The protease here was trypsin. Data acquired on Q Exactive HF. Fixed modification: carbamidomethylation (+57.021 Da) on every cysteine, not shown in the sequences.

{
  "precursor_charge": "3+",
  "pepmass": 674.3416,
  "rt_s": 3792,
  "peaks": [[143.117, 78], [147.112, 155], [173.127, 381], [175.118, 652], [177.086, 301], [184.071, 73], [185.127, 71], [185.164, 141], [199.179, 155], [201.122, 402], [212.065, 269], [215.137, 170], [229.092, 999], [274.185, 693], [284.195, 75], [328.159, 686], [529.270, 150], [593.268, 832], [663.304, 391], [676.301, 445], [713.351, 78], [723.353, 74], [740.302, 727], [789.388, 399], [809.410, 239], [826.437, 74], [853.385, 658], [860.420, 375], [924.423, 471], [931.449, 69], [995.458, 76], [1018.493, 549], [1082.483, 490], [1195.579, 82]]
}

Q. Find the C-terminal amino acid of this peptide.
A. The residue is arginine (R).

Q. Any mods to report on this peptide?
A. Yes: oxidation on M14 and oxidation on M16.

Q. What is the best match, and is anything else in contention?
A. NNVANSLLISAALM(+15.99)GM(+15.99)DVR (confidence 0.99)

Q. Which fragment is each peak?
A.
175.12	y_1+
274.19	y_2+
593.27	y_5+
740.30	y_6+
853.39	y_7+
924.42	y_8+
995.46	y_9+
1082.48	y_10+
1195.58	y_11+
229.09	b_2+
328.16	b_3+
713.35	b_7+
826.44	b_8+
529.27	y_5-CH4SO+
676.30	y_6-CH4SO+
789.39	y_7-CH4SO+
860.42	y_8-CH4SO+
1018.49	y_10-CH4SO+
212.07	b_2-NH3+
809.41	b_8-NH3+
173.13	SL-CO internal
185.13	AL internal
201.12	SL internal

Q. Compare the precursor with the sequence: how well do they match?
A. The calculated m/z equals 674.3433; accordingly, the error equals -2.6 ppm.

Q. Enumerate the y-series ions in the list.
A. y1, y2, y5, y6, y7, y8, y9, y10 and y11.

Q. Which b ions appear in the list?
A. b2, b3, b7 and b8.